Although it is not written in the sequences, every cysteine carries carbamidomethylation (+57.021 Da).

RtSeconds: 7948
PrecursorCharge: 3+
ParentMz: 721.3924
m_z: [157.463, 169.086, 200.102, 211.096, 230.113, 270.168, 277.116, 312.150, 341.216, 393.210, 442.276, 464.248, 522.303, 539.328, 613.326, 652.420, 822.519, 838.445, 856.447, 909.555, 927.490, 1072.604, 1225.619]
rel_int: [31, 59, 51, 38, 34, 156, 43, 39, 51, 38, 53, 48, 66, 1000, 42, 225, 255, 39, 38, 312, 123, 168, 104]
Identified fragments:
- 442.276: y4
- 539.328: y5 +P
- 270.168: y5++
- 652.420: y6 +L
- 822.519: y8 +GL
- 909.555: y9 +S
- 1072.604: y10 +Y
- 200.102: b2 +AQ
- 856.447: b9
- 927.490: b10 +A
- 522.303: y5-NH3
- 838.445: b9-H2O
- 230.113: internal QT
Peptide: AQTQTLAAAAYYSGLLPPGLR
Certainty: high
Elemental formula: C98H156N26O29
Calculated monoisotopic mass: 2161.1532 Da
Explained intensity: 84%
Bond coverage: 9 of 20
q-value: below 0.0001
Source protein: Carboxypeptidase (CHLRE_01g011300v5, A0A2K3E5K9)
Protein positions: 259-279
Taxon: Chlamydomonas reinhardtii
Observed mass: 2161.155 Da

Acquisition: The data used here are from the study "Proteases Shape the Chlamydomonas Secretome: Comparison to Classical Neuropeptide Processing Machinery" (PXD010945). This one is from Chlamydomonas reinhardtii. The sample: material: soluble secretome of mating gametes; extract: SDS-PAGE gel slice, tryptic digest. Digestion enzyme: trypsin. Run on Orbitrap Fusion.